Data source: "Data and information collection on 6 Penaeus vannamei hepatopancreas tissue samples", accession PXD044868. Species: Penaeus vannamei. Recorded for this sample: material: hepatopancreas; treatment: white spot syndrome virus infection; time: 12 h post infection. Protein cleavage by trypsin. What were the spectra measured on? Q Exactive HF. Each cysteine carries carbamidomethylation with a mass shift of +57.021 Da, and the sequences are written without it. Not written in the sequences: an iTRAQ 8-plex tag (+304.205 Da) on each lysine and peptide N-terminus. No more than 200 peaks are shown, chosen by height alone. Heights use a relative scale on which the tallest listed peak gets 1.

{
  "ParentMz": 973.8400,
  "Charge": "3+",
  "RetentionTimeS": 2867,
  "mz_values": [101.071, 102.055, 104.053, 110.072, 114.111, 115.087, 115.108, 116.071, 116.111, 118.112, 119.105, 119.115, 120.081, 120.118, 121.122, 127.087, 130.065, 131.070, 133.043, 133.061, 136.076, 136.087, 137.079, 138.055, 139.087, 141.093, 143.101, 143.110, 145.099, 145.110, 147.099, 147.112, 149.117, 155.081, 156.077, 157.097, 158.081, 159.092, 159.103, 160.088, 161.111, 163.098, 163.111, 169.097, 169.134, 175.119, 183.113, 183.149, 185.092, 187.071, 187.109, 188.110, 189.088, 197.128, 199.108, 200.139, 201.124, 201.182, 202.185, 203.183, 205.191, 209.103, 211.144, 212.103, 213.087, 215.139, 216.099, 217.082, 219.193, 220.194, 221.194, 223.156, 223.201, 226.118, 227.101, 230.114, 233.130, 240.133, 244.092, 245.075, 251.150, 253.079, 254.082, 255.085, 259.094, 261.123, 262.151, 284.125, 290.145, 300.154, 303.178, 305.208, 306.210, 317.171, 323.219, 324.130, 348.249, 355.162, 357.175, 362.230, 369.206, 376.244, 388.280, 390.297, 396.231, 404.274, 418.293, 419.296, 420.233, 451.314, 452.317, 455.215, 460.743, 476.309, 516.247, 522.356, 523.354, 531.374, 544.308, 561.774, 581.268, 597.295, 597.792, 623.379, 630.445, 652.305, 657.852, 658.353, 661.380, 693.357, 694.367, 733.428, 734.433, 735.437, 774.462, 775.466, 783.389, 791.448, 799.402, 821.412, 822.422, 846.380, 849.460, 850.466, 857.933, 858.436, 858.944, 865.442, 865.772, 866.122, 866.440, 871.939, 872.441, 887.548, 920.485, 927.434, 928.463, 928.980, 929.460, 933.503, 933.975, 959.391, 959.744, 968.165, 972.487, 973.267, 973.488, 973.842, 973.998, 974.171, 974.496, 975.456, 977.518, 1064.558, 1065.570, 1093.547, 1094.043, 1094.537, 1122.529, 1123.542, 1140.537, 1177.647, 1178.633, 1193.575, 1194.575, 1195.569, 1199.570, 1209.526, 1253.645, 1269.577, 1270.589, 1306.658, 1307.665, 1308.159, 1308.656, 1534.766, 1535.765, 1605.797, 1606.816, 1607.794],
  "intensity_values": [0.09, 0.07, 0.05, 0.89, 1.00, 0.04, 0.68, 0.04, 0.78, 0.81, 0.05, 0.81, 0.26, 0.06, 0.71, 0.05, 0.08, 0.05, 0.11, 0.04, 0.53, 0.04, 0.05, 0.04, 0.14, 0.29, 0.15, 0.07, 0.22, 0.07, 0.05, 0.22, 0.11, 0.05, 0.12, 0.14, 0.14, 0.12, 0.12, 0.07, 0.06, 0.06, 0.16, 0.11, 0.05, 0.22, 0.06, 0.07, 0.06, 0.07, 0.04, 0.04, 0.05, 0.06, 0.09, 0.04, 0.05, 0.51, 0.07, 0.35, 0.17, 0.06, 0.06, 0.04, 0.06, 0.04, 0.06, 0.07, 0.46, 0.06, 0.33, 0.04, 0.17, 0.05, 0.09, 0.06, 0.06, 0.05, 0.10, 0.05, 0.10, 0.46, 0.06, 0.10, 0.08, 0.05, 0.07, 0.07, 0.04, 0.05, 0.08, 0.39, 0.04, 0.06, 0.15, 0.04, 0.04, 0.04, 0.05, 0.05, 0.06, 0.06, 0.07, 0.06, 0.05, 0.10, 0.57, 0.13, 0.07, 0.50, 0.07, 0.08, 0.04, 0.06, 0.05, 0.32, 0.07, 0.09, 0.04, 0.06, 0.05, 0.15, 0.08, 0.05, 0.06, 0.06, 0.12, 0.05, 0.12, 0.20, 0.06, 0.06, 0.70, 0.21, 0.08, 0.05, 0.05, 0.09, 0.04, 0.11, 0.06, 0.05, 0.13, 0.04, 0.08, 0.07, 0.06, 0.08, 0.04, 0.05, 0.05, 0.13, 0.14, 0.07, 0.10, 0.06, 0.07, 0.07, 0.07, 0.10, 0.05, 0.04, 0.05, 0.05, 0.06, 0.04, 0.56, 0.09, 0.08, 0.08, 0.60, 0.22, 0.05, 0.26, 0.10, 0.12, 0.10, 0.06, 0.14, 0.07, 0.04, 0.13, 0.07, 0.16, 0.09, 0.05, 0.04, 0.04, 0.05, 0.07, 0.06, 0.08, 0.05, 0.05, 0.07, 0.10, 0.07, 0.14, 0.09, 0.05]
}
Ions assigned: immonium Q 101.071, immonium H 110.072, tag reporter 114.111, tag reporter 115.108, tag reporter 116.111, tag reporter 118.112, tag reporter 119.105, tag reporter 119.115, tag reporter 120.118, tag reporter 121.122, immonium C(cam) 133.043, int. PDA 284.125, int. DAI 300.154, int. DAH 324.130, a1 390.297, b1 418.293, b1 iso1 419.296, y1 451.314, y1 iso1 452.317, y2 522.356, y2 iso1 523.354, y9++ 657.852, y9++ iso1 658.353, b3 693.357, b3 iso1 694.367, y4 734.433, y4 iso1 735.437, b4 821.412, b4 iso1 822.422, y5 849.460, y5 iso1 850.466, b13++ 871.939, b13++ iso1 872.441, b5 920.485, b14++ 928.463, parent-NH3+++ 968.165, parent+++ 973.842, parent+++ iso1 974.171, y6 977.518, y7 1064.558, y7 iso1 1065.570, b17++ 1093.547, b17++ iso1 1094.043, a7 1094.537, b7 1122.529, b7 iso1 1123.542, y8 1177.647, b8 1193.575, b8 iso1 1194.575, b8 iso2 1195.569, b19++ 1199.570, b9 1306.658, b9 iso1 1307.665, b11 1534.766, b11 iso1 1535.765, b12 1605.797
Candidate: ICDQVSDAILDAHLSQDPDAK
P(correct): 99%
Molecular formula: C110[13C]14H203N33[15N]2O43S
Calculated mass: 2918.4905 Da
Precursor mass error: +2.6 ppm
Share of listed intensity explained: 45%
Backbone bonds with an ion: 16 of 20
Taxon: Penaeus vannamei
Neutral mass: 2918.498 Da